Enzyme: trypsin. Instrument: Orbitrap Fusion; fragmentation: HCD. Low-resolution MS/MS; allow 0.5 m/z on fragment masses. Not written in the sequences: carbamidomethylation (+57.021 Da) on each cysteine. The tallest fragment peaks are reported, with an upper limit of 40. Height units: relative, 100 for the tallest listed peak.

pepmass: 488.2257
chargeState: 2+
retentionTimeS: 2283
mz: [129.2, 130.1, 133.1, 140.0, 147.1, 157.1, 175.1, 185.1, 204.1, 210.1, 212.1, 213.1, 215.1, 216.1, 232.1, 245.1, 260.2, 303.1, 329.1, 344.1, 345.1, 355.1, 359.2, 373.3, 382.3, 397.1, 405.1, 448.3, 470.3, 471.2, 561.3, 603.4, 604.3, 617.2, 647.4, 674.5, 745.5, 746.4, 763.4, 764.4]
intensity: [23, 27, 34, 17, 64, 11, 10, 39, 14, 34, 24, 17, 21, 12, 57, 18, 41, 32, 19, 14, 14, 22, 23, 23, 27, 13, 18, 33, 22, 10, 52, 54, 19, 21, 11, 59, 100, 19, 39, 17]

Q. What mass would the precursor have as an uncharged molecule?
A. That works out to 974.437 Da: (m/z − 1.00728) × 2.

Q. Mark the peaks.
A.
147.1 → y1
260.2 → y2
359.2 → y3
603.4 → y5
763.4 → y6
382.3 → y6²⁺
213.1 → b2
617.2 → b5
129.2 → y1-H2O
130.1 → y1-NH3
470.3 → y4-H2O
355.1 → b3-H2O
185.1 → a2
345.1 → a3
373.3 → y6-H2O²⁺ or b3
604.3 → y5 iso1
764.4 → y6 iso1

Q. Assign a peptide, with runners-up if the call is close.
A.
1. (pyro)-QTCDEVLK [0.99]

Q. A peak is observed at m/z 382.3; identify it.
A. At m/z 382.3 the ion is y6²⁺, which denotes the last 6 residues (CDEVLK), charge 2+.

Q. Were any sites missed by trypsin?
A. Zero missed sites.